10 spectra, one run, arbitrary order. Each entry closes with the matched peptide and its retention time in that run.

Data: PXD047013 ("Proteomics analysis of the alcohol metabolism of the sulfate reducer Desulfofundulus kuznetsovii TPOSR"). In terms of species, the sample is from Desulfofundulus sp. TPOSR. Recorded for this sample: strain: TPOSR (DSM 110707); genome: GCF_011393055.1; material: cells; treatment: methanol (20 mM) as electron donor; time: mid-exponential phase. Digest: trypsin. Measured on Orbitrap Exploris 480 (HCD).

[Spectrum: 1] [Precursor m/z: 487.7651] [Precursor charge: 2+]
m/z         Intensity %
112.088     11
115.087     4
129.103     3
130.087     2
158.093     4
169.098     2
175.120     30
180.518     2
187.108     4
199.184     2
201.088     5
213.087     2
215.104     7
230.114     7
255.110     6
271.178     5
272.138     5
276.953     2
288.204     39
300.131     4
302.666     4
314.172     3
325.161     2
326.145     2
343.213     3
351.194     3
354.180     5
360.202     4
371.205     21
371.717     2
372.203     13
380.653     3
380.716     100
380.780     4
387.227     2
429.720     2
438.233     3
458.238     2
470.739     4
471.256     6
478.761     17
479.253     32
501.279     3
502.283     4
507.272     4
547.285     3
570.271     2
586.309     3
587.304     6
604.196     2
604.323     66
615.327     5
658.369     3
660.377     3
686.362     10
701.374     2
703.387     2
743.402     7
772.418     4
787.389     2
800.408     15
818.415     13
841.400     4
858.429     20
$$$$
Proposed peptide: VDRPFANR
Confidence: very strong
Peaks accounted for: 175.120 y1, 360.202 y3, 507.272 y4, 604.323 y5, 302.666 y5²⁺, 380.716 y6²⁺, 438.233 y7²⁺, 215.104 b2, 371.205 b3, 615.327 b5, 686.362 b6, 800.408 b7, 158.093 y1-NH3, 272.138 y2-NH3, 587.304 y5-NH3, 743.402 y6-NH3, 372.203 y6-NH3²⁺, 858.429 y7-NH3, 429.720 y7-NH3²⁺, 354.180 b3-NH3, 187.108 a2, 343.213 a3, 658.369 a6, 772.418 a7, 478.761 prec-H2O²⁺, 479.253 prec-NH3²⁺, 112.088 imm R-NH3
Eluted at 10.6 min

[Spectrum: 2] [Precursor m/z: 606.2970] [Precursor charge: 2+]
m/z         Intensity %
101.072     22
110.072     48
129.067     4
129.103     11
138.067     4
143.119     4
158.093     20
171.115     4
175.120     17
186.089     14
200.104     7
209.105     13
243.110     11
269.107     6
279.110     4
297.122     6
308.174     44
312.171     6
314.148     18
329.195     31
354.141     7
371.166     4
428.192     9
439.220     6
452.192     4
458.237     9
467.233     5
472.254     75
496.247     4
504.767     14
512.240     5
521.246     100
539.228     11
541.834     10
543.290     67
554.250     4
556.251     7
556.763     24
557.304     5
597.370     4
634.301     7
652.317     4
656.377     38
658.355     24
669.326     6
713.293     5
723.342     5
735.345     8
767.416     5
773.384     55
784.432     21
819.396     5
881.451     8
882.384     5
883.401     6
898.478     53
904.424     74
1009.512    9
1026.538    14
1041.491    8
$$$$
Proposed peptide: VAHMDTVEPGR
Confidence: very strong
Peaks accounted for: 175.120 y1, 329.195 y3, 458.237 y4, 557.304 y5, 658.355 y6, 773.384 y7, 904.424 y8, 1041.491 y9, 521.246 y9²⁺, 556.763 y10²⁺, 171.115 b2, 308.174 b3, 439.220 b4, 883.401 b8, 158.093 y1-NH3, 312.171 y3-NH3, 512.240 y9-H2O²⁺, 143.119 a2, 209.105 int AH, 269.107 int HM, 110.072 imm H
Eluted at 11.1 min

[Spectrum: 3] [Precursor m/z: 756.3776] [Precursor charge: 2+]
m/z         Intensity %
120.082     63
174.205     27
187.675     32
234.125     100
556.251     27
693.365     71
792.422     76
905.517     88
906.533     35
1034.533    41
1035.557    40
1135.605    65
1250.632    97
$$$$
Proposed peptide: NFDTELVEEFLR
Confidence: very strong
Peaks accounted for: 693.365 y5, 792.422 y6, 905.517 y7, 1034.533 y8, 1135.605 y9, 1250.632 y10, 234.125 a2, 120.082 imm F
Eluted at 50.5 min

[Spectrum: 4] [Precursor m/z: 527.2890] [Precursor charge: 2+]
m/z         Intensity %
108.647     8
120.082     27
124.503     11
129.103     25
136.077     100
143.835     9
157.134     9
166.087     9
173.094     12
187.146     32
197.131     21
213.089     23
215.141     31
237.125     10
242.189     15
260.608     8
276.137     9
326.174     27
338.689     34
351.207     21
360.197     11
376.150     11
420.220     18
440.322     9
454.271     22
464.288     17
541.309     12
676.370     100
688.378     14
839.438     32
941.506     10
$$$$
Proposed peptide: ITYPDLKGF
Confidence: very strong
Peaks accounted for: 166.087 y1, 351.207 y3, 464.288 y4, 676.370 y6, 338.689 y6²⁺, 839.438 y7, 420.220 y7²⁺, 215.141 b2, 197.131 b2-H2O, 360.197 b3-H2O, 187.146 a2, 213.089 int PD, 242.189 int LK, 326.174 int PDL, 376.150 int YPD, 454.271 int PDLK, 120.082 imm F, 136.077 imm Y
Eluted at 32.1 min

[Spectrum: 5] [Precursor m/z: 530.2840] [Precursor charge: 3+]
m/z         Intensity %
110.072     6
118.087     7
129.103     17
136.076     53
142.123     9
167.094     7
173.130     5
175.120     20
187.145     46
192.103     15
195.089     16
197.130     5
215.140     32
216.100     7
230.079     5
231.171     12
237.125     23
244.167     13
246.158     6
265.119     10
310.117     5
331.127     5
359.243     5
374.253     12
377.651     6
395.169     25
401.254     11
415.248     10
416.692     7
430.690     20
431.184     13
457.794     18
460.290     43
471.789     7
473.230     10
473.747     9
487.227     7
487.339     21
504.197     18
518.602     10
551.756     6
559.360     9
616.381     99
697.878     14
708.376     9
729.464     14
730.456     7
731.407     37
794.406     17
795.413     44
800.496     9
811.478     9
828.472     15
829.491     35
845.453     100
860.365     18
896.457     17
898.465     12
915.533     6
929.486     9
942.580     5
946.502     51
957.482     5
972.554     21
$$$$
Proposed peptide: GHGDHLGDAIEIAKR
Confidence: strong
Peaks accounted for: 175.120 y1, 374.253 y3, 487.339 y4, 616.381 y5, 729.464 y6, 800.496 y7, 915.533 y8, 972.554 y9, 697.878 y13²⁺, 195.089 b2, 504.197 b5, 395.169 b8²⁺, 860.365 b9, 430.690 b9²⁺, 487.227 b10²⁺, 551.756 b11²⁺, 167.094 a2, 310.117 int HGD, 110.072 imm H
Eluted at 15.1 min

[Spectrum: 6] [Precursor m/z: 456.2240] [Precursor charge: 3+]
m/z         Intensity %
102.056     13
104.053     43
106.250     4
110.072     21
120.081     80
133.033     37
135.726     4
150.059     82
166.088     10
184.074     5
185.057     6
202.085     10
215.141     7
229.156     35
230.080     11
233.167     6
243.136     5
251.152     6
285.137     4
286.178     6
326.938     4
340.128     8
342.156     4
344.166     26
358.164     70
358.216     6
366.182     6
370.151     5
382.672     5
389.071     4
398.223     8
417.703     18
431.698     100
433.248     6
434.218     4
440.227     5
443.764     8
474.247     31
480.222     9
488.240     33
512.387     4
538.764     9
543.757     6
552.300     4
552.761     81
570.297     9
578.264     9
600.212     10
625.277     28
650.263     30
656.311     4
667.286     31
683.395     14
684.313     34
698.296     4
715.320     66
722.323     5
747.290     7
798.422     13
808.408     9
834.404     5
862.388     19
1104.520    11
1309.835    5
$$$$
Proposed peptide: EREYHFIEIM
Confidence: very strong
Peaks accounted for: 150.059 y1, 578.264 b4, 715.320 b5, 358.164 b5²⁺, 862.388 b6, 431.698 b6²⁺, 488.240 b7²⁺, 1104.520 b8, 552.761 b8²⁺, 698.296 b5-NH3, 543.757 b8-H2O²⁺, 102.056 a1, 215.141 int IE-CO, 243.136 int IE, 285.137 int HF, 398.223 int HFI, 104.053 imm M, 110.072 imm H, 120.081 imm F
Eluted at 30.9 min

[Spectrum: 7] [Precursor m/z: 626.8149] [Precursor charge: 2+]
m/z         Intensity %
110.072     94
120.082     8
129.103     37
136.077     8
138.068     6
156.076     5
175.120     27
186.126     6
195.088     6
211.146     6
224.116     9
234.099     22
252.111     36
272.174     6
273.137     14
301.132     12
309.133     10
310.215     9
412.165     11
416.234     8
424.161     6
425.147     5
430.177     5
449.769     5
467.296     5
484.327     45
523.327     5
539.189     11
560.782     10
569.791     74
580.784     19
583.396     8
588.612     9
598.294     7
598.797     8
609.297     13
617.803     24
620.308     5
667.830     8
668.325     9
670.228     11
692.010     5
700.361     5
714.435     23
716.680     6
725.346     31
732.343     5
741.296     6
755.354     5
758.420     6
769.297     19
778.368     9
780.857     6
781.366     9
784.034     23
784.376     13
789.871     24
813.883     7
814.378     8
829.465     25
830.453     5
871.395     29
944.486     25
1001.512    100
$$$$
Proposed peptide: GGHGDDMVPLVR
Confidence: very strong
Peaks accounted for: 175.120 y1, 484.327 y4, 583.396 y5, 714.435 y6, 829.465 y7, 944.486 y8, 1001.512 y9, 569.791 y10²⁺, 252.111 b3, 309.133 b4, 424.161 b5, 539.189 b6, 670.228 b7, 769.297 b8, 467.296 y4-NH3, 560.782 y10-H2O²⁺, 234.099 b3-H2O, 224.116 a3, 617.803 prec-H2O²⁺, 195.088 int GH, 211.146 int PL, 310.215 int VPL, 425.147 int HGDD, 110.072 imm H
Eluted at 19.2 min

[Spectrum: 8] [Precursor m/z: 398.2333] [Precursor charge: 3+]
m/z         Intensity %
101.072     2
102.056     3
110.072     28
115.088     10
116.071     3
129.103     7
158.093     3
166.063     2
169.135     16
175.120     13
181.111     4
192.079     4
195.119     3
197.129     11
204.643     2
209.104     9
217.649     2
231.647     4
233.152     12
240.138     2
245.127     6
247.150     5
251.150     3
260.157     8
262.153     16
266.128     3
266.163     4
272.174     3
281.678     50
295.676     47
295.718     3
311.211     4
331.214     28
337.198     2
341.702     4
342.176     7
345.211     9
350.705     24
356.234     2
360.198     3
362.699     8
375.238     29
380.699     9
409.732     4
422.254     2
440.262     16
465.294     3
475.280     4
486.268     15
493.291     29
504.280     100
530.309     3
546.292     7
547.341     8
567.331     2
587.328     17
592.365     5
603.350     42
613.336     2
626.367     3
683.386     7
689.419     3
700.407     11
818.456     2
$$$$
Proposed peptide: HKVGAPVEISR
Confidence: very strong
Peaks accounted for: 175.120 y1, 262.153 y2, 375.238 y3, 504.280 y4, 603.350 y5, 700.407 y6, 350.705 y6²⁺, 266.163 b2, 422.254 b4, 493.291 b5, 247.150 b5²⁺, 295.676 b6²⁺, 689.419 b7, 345.211 b7²⁺, 818.456 b8, 409.732 b8²⁺, 158.093 y1-NH3, 245.127 y2-NH3, 486.268 y4-H2O, 341.702 y6-H2O²⁺, 475.280 b5-H2O, 465.294 a5, 169.135 int PV-CO, 197.129 int PV, 356.234 int KVGA, 102.056 imm E, 110.072 imm H
Eluted at 10.1 min

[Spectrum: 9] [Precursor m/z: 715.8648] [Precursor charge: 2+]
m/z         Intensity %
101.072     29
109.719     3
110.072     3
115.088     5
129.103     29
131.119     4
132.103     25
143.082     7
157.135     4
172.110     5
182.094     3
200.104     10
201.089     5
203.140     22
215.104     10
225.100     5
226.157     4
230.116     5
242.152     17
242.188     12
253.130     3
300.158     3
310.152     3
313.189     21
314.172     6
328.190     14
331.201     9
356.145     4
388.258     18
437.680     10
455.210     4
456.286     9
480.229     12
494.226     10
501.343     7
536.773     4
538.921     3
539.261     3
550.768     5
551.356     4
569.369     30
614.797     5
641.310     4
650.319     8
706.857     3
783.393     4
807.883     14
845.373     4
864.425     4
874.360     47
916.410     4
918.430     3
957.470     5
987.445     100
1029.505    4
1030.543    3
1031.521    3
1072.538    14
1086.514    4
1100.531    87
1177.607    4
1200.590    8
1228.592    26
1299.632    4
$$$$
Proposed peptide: AAEESRDDIIQAL
Confidence: very strong
Peaks accounted for: 132.103 y1, 203.140 y2, 331.201 y3, 143.082 b2, 874.360 b8, 437.680 b8²⁺, 987.445 b9, 494.226 b9²⁺, 1100.531 b10, 550.768 b10²⁺, 1228.592 b11, 614.797 b11²⁺, 1299.632 b12, 650.319 b12²⁺, 313.189 y3-H2O, 314.172 y3-NH3, 641.310 b12-H2O²⁺, 115.088 a2, 1072.538 a10, 1200.590 a11, 706.857 prec-H2O²⁺, 172.110 int QA-CO, 200.104 int QA, 201.089 int AE, 242.152 int IQ, 101.072 imm Q
Eluted at 29.6 min

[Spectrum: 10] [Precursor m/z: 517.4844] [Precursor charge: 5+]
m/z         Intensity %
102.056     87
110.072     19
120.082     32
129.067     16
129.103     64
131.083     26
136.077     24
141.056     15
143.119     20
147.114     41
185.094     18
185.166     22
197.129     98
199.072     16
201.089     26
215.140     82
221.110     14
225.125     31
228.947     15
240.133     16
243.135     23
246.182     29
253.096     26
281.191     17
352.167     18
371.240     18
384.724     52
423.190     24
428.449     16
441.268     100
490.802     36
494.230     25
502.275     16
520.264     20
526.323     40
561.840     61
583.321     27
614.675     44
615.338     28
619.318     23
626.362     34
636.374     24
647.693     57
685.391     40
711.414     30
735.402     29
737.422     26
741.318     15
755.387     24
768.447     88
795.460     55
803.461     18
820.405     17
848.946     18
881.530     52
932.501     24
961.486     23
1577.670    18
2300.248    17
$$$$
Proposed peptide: EIESALVDHPAVAEAAVIGKAHEVK
Confidence: very strong
Peaks accounted for: 147.114 y1, 246.182 y2, 583.321 y5, 711.414 y6, 768.447 y7, 384.724 y7²⁺, 881.530 y8, 441.268 y8²⁺, 490.802 y9²⁺, 526.323 y10²⁺, 561.840 y11²⁺, 626.362 y12²⁺, 795.460 y16²⁺, 614.675 y18³⁺, 647.693 y19³⁺, 685.391 y20³⁺, 243.135 b2, 129.103 y1-H2O, 225.125 b2-H2O, 102.056 a1, 215.140 a2, 201.089 int AE, 253.096 int DH, 352.167 int VDH, 110.072 imm H
Eluted at 26.4 min